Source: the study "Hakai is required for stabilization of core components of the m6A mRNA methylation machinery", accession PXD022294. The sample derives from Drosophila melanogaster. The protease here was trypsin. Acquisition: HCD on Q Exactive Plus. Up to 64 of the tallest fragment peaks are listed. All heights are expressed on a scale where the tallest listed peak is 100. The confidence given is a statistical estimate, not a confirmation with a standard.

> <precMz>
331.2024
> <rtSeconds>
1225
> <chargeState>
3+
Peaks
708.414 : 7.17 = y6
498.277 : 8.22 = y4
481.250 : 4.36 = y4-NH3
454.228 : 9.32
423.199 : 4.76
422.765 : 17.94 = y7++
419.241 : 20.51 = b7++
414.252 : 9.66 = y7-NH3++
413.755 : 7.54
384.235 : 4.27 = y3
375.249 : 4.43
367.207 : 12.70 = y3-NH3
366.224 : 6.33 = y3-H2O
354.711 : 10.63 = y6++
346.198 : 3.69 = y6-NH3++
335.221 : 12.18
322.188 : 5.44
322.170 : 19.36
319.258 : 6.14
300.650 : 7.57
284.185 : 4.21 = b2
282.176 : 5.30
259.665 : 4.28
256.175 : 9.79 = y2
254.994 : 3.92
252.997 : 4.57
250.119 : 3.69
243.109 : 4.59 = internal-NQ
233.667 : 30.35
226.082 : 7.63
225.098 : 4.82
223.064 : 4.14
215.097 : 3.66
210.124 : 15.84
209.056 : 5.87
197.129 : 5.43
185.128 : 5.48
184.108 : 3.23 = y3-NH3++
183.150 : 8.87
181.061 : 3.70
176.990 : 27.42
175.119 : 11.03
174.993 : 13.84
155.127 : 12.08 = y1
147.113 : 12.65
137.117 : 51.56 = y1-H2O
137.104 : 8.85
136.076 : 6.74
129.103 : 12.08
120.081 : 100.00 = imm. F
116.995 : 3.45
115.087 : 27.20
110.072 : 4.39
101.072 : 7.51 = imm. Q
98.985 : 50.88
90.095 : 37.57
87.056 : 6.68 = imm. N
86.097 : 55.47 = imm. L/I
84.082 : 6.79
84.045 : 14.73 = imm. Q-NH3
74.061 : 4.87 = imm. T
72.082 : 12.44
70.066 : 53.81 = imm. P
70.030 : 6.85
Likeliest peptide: FK[+8.0142]PLNQTK[+8.0142] [99%]
Error: +2.1 ppm
Intensity explained: 50%
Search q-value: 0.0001
Protein's organism: Drosophila melanogaster
Measured neutral mass: 990.585 Da